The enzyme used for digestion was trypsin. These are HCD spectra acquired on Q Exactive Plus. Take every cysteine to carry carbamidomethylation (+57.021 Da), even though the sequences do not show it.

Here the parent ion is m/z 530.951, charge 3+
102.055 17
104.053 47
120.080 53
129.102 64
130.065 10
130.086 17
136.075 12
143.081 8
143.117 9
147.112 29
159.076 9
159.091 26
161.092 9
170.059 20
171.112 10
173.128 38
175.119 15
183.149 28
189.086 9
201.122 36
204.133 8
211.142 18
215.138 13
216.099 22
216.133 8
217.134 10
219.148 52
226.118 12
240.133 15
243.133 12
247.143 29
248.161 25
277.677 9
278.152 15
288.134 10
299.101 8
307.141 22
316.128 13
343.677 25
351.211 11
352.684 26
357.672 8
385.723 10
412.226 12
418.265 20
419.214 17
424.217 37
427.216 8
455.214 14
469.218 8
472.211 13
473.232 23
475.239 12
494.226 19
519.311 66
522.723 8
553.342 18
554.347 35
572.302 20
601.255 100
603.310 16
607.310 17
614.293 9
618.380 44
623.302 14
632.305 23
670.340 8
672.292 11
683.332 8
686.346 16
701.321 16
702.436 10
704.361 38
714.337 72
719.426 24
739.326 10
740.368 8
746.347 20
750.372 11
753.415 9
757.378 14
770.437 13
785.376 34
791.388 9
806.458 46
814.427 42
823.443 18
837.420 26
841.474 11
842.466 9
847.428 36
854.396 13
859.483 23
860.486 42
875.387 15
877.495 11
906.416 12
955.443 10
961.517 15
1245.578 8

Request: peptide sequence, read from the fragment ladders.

For the precursor at m/z 530.951 in charge state 3+, the neutral mass is 1589.831 Da.

y series | from C-terminus | start H2O + H+ (19.018):
y1 147.112: +128.094 = K
y2 248.161: +101.049 = T
y4 418.265: +170.104 = a gap that may be A + V, or G + L/I (this step gives no order)
y5 519.311: +101.046 = T
y6 618.380: +99.069 = V
y7 719.426: +101.046 = T
y8 806.458: +87.032 = S
y9 877.495: +71.037 = A
End of the y ladder to MH+: 713.34 = a gap (residues unknown)

Start at 1.007 (a proton) and follow the b series from the N-terminus:
b(n) 472.211: +471.204 = a gap (residues unknown)
b(n) 601.255: +129.044 = E
b(n) 714.337: +113.082 = L/I
b(n) 785.376: +71.039 = A

Partial sequence: <gap 471.204>ELASTVT<gap 170.104>TK. L = Leu or Ile.

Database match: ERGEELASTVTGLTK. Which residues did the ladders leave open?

Gap 471.204 -> ERGE (471.208)
Gap 170.104 -> GL (170.106)
The whole peptide comes to 1589.826 Da, against 1589.831 measured.

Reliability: confident
Peak identities: 102.055 a1 | 129.102 y1-H2O | 130.086 y1-NH3 | 147.112 y1 | 201.122 y4-NH3++ | 248.161 y2 | 351.211 y7-H2O++ | 357.672 b6++ | 418.265 y4 | 472.211 b4 | 519.311 y5 | 601.255 b5 | 618.380 y6 | 686.346 a6 | 714.337 b6 | 719.426 y7 | 757.378 a7 | 785.376 b7 | 806.458 y8 | 854.396 b8-H2O | 859.483 y9-H2O | 877.495 y9 | 955.443 b9-H2O